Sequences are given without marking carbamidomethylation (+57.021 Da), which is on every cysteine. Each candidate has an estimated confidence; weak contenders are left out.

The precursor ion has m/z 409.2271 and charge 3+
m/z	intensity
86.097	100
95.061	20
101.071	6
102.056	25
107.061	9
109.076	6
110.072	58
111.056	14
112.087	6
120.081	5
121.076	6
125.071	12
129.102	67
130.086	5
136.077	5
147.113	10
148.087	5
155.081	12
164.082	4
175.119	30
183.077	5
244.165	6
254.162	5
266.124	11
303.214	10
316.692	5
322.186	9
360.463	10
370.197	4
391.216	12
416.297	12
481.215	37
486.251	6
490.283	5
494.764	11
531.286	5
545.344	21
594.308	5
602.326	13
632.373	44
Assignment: HQTNISELKR
Confidence: 0.99
Modified residues: none; Molecular formula: C51H88N18O17; Calculated monoisotopic mass: 1224.6575 Da; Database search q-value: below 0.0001; Observed mass: 1224.659 Da; Order taken from the database: H1-Q2, T3-N4
Fragment ions: 86.097 (imm(L/I)), 110.072 (imm(H)), 632.373 (y5), 481.215 (b4), 175.119 (y1), 102.056 (imm(E)), 545.344 (y4), 416.297 (y3), 266.124 (b2), 303.214 (y2), 101.071 (imm(Q)), 112.087 (imm(R-NH3)), 316.692 (y5²⁺)

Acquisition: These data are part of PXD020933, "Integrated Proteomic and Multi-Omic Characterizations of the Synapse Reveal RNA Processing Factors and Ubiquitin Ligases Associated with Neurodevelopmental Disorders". Species listed for the study: Homo sapiens and Mus musculus. Conditions of this sample: strain: hiPSC-derived induced neurons; material: induced neurons; time: 3 weeks; extract: postsynaptic density fraction. The peptides result from digestion with trypsin. The peptide ions were fragmented by HCD; the mass spectrometer was Q Exactive.